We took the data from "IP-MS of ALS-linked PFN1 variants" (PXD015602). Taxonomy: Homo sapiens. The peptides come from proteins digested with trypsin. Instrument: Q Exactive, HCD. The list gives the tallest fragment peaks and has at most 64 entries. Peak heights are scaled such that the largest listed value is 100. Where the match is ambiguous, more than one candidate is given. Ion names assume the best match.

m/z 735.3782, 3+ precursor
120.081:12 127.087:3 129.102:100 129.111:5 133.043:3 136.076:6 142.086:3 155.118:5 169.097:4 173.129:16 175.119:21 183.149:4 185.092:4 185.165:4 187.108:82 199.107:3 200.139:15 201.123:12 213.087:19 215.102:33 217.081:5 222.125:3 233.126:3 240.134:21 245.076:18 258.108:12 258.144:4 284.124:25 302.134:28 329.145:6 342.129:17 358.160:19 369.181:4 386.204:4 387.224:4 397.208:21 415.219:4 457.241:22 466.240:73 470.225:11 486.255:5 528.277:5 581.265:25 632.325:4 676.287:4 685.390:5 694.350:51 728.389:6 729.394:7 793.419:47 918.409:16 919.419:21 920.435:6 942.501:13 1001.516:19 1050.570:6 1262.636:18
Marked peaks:
187.11: a2
466.24: y4
694.35: y6
793.42: y7
215.10: b2
302.13: b3
581.27: y5
284.12: b3-18
175.12: y1
240.13: int(AAP)
213.09: int(PD)
245.08: int(DE)
1262.64: y11
342.13: int(PDE)
173.13: int(SL-28)
200.14: int(AK)
258.11: int(ADA)
120.08: imm. F
201.12: int(SL)
470.23: int(PDEK)
329.15: int(ADAA)
486.26: b5
685.39: b7
217.08: int(DE-28)
258.14: int(EK)
185.09: int(PD-28)
387.22: a4
415.22: b4
169.10: int(AP)
386.20: int(AKAD)
Putative peptide: DVSLAKADAAPDEKVLDSGFR (confident, 99%)
Mods: none | Molecular formula: C95H154N26O34 | Precursor mass error: +0.3 ppm | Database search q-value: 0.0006 | Protein match: Polymeric immunoglobulin receptor (PIGR, P01833) | Position in protein: 572-592 | Taxon: Homo sapiens | Neutral mass: 2203.113 Da | Order not shown by the fragments: D1-V2, K6-A7, D8-A10, P11-K14, S18-F20